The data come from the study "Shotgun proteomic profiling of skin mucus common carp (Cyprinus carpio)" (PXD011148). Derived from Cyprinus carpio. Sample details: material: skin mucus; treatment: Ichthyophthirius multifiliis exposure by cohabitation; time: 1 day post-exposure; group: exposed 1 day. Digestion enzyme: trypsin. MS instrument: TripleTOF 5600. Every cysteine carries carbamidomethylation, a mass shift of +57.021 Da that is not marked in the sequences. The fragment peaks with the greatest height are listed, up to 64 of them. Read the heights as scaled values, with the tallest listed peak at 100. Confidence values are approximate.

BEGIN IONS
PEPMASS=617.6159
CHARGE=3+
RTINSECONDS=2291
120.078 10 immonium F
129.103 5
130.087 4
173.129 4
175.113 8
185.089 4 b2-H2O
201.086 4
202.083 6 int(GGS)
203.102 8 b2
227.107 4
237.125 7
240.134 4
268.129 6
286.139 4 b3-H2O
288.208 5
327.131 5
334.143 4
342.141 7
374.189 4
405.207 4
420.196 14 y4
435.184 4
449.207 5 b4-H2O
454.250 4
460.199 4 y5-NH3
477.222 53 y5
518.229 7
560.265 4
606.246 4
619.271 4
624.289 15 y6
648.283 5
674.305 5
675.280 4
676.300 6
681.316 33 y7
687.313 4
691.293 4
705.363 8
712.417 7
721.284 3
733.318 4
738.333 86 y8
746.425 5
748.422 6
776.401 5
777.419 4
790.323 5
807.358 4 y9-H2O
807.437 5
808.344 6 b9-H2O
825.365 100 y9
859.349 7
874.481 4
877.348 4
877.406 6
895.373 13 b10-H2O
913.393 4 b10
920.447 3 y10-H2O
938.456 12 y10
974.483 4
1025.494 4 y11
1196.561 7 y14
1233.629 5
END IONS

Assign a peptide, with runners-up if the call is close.
TTTYSTGGGSLSGGFGGGMR - very high